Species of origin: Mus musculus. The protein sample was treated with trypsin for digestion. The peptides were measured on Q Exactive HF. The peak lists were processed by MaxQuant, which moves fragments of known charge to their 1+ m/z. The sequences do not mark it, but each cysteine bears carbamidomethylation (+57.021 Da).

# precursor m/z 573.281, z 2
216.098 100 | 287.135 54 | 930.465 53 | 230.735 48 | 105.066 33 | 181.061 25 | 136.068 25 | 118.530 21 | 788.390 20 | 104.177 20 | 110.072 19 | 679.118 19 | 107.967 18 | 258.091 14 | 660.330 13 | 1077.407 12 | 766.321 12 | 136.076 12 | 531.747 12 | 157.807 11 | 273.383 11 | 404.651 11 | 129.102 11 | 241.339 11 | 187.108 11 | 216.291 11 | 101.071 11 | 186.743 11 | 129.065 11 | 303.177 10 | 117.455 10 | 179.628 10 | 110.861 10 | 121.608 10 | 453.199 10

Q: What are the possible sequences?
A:
1. SQAAGAVEEQR	high

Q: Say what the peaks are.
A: 216.098: b2 | 287.135: b3 | 930.465: y9 | 788.390: y7 | 660.330: y5 | 101.071: Imm-Q | 303.177: y2

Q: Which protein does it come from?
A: Protein KTI12 homolog (Kti12, Q9D1R2), residues 144 to 154.

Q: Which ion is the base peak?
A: Ion b2 is the peak at m/z 216.098: the first 2 residues (SQ), charge 1+.